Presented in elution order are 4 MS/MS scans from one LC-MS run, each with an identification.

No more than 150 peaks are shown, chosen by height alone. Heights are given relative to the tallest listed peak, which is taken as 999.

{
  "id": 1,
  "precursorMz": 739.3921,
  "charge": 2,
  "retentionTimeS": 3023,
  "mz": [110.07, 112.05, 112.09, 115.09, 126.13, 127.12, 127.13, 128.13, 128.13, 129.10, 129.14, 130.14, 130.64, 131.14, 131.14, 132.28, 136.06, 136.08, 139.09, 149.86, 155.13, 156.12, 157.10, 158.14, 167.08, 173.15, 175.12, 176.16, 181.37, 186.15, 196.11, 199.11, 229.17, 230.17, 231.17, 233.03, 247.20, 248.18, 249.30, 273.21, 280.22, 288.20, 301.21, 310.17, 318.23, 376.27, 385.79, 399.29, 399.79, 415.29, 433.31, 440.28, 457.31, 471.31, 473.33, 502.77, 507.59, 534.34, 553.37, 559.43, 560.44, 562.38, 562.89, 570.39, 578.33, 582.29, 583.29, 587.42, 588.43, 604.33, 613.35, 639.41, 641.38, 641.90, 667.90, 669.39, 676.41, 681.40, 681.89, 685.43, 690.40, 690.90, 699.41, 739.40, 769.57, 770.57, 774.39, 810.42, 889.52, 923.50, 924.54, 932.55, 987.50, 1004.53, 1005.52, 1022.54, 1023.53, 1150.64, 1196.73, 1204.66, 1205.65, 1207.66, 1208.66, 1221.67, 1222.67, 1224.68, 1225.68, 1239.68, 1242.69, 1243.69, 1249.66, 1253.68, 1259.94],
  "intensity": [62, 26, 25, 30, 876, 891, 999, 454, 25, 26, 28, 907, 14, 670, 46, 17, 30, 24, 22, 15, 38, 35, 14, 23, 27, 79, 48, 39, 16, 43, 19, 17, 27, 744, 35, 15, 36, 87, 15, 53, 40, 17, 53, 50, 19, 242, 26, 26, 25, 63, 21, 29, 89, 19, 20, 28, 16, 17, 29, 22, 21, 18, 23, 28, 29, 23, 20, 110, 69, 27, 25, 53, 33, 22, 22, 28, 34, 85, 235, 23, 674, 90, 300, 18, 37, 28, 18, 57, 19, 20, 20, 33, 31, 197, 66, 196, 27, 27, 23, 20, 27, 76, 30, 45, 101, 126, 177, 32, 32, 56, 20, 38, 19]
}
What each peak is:
m/z 376.27: y1
m/z 578.33: y3
m/z 301.21: b1
m/z 457.31: b2
m/z 570.39: b3
m/z 810.42: y5-H3PO4
m/z 923.50: y6-H3PO4
m/z 440.28: b2-NH3
m/z 553.37: b3-NH3
m/z 639.41: b4-H3PO4
m/z 1004.53: b7-H3PO4
m/z 502.77: b7-H3PO4++
m/z 273.21: a1
m/z 690.40: precursor-H3PO4++
m/z 739.40: precursor++
m/z 112.09: imm(R-NH3)
m/z 136.08: imm(Y)
m/z 230.17: cleaved tag
m/z 126.13: reporter
m/z 127.12: reporter
m/z 127.13: reporter
m/z 128.13: reporter
m/z 128.13: reporter
m/z 129.14: reporter
m/z 130.14: reporter
m/z 131.14: reporter
m/z 131.14: reporter
m/z 231.17: cleaved tag M+1
m/z 690.90: precursor-H3PO4++ M+1
Call: (tmt)-ARLS(ph)YSDK(tmt)
Reliability: 95%
Also possible: (tmt)-ARLSYS(ph)DK(tmt) (confidence 5%)
Elemental formula: C56[13C]8H107N14[15N]2O21P | Species: Homo sapiens

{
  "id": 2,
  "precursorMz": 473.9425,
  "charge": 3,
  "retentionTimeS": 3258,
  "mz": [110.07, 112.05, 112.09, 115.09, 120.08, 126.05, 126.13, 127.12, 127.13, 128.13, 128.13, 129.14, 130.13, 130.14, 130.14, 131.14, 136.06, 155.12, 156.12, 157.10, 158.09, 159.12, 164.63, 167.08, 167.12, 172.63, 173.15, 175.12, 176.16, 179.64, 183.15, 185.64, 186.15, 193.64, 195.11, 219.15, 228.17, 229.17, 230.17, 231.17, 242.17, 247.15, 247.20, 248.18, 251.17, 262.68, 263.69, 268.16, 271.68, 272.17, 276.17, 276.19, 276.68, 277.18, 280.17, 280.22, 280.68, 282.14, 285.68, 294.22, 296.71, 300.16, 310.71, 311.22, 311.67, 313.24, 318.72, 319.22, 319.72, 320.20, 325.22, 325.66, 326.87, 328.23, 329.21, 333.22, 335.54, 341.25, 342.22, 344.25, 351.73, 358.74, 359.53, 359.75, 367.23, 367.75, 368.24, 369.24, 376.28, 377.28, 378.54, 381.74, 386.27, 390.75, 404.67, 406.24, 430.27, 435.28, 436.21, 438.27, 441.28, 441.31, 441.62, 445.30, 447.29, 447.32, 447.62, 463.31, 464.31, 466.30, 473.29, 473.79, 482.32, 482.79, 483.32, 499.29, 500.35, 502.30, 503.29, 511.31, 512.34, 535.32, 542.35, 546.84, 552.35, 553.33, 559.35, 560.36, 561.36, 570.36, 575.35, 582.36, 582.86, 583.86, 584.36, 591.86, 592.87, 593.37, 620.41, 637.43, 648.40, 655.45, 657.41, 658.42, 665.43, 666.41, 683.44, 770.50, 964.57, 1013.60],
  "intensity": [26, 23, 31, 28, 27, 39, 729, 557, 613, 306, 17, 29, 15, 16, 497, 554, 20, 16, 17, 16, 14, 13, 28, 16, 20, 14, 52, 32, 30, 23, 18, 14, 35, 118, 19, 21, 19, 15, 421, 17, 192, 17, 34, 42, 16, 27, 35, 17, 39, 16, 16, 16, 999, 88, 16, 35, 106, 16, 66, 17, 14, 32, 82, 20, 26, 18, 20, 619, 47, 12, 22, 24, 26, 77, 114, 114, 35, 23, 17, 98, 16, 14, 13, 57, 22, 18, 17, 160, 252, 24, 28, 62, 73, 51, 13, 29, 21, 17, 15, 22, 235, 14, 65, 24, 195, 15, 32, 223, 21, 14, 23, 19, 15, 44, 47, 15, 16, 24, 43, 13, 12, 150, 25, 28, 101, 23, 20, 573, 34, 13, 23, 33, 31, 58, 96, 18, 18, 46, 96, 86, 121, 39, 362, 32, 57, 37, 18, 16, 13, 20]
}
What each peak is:
m/z 376.28: y1
m/z 463.31: y2
m/z 560.36: y3
m/z 280.68: y3++
m/z 657.41: y4
m/z 329.21: y4++
m/z 770.50: y5
m/z 386.27: b1
m/z 193.64: b1++
m/z 483.32: b2
m/z 242.17: b2++
m/z 325.66: b3++
m/z 445.30: y2-H2O
m/z 542.35: y3-H2O
m/z 272.17: y3-NH3++
m/z 320.20: y4-H2O++
m/z 466.30: b2-NH3
m/z 552.35: b3-H3PO4
m/z 276.68: b3-H3PO4++
m/z 665.43: b4-H3PO4
m/z 333.22: b4-H3PO4++
m/z 381.74: b5-H3PO4++
m/z 430.27: b6-H3PO4++
m/z 441.28: precursor-H3PO4+++
m/z 167.12: internal PP-CO
m/z 195.11: internal PP
m/z 282.14: internal PPS
m/z 112.09: imm(R-NH3)
m/z 230.17: cleaved tag
m/z 126.13: reporter
m/z 127.12: reporter
m/z 127.13: reporter
m/z 128.13: reporter
m/z 128.13: reporter
m/z 129.14: reporter
m/z 130.13: reporter
m/z 130.14: reporter
m/z 130.14: reporter
m/z 131.14: reporter
m/z 231.17: cleaved tag M+1
m/z 277.18: b3-H3PO4++ M+1
m/z 377.28: y1 M+1
m/z 441.62: precursor-H3PO4+++ M+1
m/z 464.31: y2 M+1
m/z 561.36: y3 M+1
m/z 658.42: y4 M+1
Call: (tmt)-RPS(ph)LPPSK(tmt)
Reliability: 99%
Elemental formula: C55[13C]8H109N14[15N]2O18P | Species: Homo sapiens

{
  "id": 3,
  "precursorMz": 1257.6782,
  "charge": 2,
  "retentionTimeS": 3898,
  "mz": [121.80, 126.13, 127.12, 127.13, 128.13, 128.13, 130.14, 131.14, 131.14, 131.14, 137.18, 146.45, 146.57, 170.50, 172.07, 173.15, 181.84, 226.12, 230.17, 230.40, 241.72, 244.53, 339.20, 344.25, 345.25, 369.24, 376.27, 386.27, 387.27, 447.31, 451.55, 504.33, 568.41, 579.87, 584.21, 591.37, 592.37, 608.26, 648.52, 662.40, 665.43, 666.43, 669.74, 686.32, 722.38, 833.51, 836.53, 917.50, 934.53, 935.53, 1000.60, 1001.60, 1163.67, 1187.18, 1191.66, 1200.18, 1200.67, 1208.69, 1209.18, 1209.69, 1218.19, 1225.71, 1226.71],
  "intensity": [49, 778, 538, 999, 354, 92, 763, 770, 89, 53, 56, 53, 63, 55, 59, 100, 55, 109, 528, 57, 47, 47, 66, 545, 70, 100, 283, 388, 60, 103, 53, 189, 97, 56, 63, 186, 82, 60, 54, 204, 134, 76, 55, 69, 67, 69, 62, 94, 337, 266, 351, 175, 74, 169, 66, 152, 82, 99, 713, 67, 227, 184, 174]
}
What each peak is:
m/z 376.27: y1
m/z 447.31: y2
m/z 504.33: y3
m/z 591.37: y4
m/z 662.40: y5
m/z 1000.60: y9
m/z 1225.71: y11
m/z 386.27: b1
m/z 665.43: b4-H3PO4
m/z 934.53: b7-H3PO4
m/z 1191.66: b10-H3PO4
m/z 568.41: a3
m/z 1208.69: precursor-H3PO4++
m/z 226.12: internal PAG
m/z 339.20: internal PAGL
m/z 230.17: cleaved tag
m/z 126.13: reporter
m/z 127.12: reporter
m/z 127.13: reporter
m/z 128.13: reporter
m/z 128.13: reporter
m/z 130.14: reporter
m/z 131.14: reporter
m/z 131.14: reporter
m/z 131.14: reporter
m/z 387.27: b1 M+1
m/z 592.37: y4 M+1
m/z 666.43: b4-H3PO4 M+1
m/z 935.53: b7-H3PO4 M+1
m/z 1001.60: y9 M+1
m/z 1226.71: y11 M+1
Call: (tmt)-RPLS(ph)GPDVGTPQPAGLASGAK(tmt)
Reliability: 90%
Also possible: (tmt)-RPLSGPDVGT(ph)PQPAGLASGAK(tmt) (confidence 5%)
Elemental formula: C101[13C]8H183N28[15N]2O35P | Species: Homo sapiens

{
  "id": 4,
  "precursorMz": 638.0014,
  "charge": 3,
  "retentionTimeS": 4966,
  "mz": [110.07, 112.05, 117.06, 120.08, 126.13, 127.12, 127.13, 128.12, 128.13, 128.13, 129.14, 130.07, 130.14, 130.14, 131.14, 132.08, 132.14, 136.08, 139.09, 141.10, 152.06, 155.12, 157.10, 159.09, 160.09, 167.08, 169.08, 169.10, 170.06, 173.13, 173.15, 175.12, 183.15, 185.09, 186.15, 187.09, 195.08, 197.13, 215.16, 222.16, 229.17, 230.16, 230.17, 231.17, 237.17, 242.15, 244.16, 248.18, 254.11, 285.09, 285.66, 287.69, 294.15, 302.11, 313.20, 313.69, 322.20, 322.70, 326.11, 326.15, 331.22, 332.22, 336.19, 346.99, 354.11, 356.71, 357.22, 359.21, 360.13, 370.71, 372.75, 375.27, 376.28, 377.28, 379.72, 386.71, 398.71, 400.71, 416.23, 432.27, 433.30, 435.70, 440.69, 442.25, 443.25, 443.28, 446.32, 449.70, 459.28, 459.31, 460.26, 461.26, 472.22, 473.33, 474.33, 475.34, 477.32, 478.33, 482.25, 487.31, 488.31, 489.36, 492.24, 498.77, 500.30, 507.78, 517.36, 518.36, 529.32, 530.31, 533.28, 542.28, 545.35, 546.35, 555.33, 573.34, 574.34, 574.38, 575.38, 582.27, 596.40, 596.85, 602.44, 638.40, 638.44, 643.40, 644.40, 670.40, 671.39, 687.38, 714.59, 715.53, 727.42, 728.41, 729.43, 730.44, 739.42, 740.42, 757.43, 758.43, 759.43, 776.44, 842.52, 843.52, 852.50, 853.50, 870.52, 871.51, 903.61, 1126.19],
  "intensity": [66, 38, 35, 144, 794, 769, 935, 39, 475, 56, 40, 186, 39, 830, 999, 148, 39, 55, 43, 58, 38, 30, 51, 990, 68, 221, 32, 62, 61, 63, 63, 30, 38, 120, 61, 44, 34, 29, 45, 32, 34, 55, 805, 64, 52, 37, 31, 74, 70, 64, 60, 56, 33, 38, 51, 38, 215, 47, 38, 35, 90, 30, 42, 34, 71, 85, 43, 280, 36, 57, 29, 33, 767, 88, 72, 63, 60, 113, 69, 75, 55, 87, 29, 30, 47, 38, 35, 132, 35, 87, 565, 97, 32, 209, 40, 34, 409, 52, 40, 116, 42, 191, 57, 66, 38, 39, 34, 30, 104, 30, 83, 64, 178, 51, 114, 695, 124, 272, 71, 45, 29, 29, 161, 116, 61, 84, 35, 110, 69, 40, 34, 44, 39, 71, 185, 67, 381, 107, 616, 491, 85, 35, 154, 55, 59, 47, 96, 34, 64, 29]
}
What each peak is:
m/z 376.28: y1
m/z 477.32: y2
m/z 287.69: y3++
m/z 359.21: b1
m/z 460.26: b2
m/z 573.34: b3
m/z 670.40: b4
m/z 757.43: b5
m/z 870.52: b6
m/z 459.31: y2-H2O
m/z 230.16: y2-H2O++
m/z 643.40: y4-H3PO4
m/z 322.20: y4-H3PO4++
m/z 379.72: y5-H3PO4++
m/z 442.25: b2-H2O
m/z 555.33: b3-H2O
m/z 739.42: b5-H2O
m/z 852.50: b6-H2O
m/z 331.22: a1
m/z 432.27: a2
m/z 545.35: a3
m/z 729.43: a5
m/z 842.52: a6
m/z 157.10: internal PS-CO
m/z 167.08: internal PS-H2O
m/z 185.09: internal PS
m/z 302.11: internal WD
m/z 159.09: imm(W)
m/z 230.17: cleaved tag
m/z 126.13: reporter
m/z 127.12: reporter
m/z 127.13: reporter
m/z 128.12: reporter
m/z 128.13: reporter
m/z 128.13: reporter
m/z 129.14: reporter
m/z 130.14: reporter
m/z 130.14: reporter
m/z 131.14: reporter
m/z 132.14: reporter M+1
m/z 160.09: imm(W) M+1
m/z 231.17: cleaved tag M+1
m/z 322.70: y4-H3PO4++ M+1
m/z 332.22: a1 M+1
m/z 377.28: y1 M+1
m/z 461.26: b2 M+1
m/z 478.33: y2 M+1
m/z 574.34: b3 M+1
m/z 644.40: y4-H3PO4 M+1
m/z 671.39: b4 M+1
m/z 730.44: a5 M+1
m/z 740.42: b5-H2O M+1
m/z 758.43: b5 M+1
m/z 759.43: b5 M+2
m/z 843.52: a6 M+1
m/z 853.50: b6-H2O M+1
m/z 871.51: b6 M+1
Call: (tmt)-ETLPSIWDS(ph)PTK(tmt)
Reliability: 99%
Elemental formula: C78[13C]8H137N16[15N]2O28P | Species: Homo sapiens

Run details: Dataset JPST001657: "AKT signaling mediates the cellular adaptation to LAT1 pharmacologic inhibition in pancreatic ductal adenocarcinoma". The analysed material came from Homo sapiens. The protein sample was treated with trypsin for digestion. Instrument = Q Exactive.